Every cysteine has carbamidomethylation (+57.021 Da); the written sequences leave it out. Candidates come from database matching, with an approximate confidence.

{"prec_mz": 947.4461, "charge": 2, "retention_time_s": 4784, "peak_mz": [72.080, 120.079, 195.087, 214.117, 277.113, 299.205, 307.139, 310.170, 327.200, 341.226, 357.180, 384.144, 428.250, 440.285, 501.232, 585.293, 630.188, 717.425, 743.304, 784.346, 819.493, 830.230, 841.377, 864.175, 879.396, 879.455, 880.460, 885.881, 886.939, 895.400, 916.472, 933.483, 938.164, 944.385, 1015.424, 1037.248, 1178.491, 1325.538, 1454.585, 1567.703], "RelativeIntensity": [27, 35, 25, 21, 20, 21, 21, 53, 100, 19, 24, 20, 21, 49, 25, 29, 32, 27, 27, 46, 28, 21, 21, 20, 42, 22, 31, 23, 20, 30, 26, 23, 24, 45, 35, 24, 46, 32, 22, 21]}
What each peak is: b3 (327.200), b4 (440.285), y9 (1178.491), y12^2 (784.346), y7 (944.385), imm F (120.079), y8 (1015.424), y10 (1325.538), imm V (72.080), y4 (501.232), internal GH (195.087), b8-17 (933.483), y11 (1454.585), b7 (879.455), b2 (214.117), y2 (307.139), a3 (299.205), y12 (1567.703)
Leading candidate: NVLLEFYAPWCGHCK 0.99
Mods: only the fixed ones | Formula: C87H124N22O22S2 | Share of listed intensity explained: 51% | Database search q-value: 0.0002 | Protein match: Protein disulfide-isomerase (L484_013361, W9R743) | Measured neutral mass: 1892.878 Da | Stretches of unproven order: N1-V2, P9-C11, G12-H13, C14-K15

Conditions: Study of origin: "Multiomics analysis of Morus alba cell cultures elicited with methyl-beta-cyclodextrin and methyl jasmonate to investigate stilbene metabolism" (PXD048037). The analysed material came from Morus alba. Conditions of this sample: material: suspension culture cells; extract: total protein, phenol extraction, tryptic digest; time: 72 h. Digested with trypsin. Instrument used: 6550 iFunnel Q-TOF LC/MS. Fragmentation used: CID.